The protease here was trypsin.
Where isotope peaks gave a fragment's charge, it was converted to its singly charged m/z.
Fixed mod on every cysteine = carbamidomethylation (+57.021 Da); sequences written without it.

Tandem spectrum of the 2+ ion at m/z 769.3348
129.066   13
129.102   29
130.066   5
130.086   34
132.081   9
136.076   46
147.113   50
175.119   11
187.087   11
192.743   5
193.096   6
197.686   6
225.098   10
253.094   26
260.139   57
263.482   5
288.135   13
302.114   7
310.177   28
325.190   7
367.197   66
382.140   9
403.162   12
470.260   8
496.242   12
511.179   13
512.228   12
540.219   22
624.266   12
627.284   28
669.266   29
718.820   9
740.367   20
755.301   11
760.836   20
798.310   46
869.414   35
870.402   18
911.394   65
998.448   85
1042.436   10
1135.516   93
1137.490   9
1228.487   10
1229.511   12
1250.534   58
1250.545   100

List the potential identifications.
TWDHEELMEGYK, high

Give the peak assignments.
147.113 y1, 310.177 y2, 367.197 y3, 496.242 y4, 627.284 y5, 740.367 y6, 869.414 y7, 998.448 y8, 1135.516 y9, 1250.534 y10, 718.820 y11²⁺, 288.135 b2, 403.162 b3, 540.219 b4, 669.266 b5, 798.310 b6, 911.394 b7, 1042.436 b8, 1228.487 b10, 129.102 y1-H2O, 130.086 y1-NH3, 260.139 a2, 512.228 a4, 760.836 prec-NH3²⁺, 225.098 int DH-CO, 253.094 int DH, 302.114 int WD, 511.179 int DHEE, 136.076 imm Y

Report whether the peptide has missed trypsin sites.
No missed sites.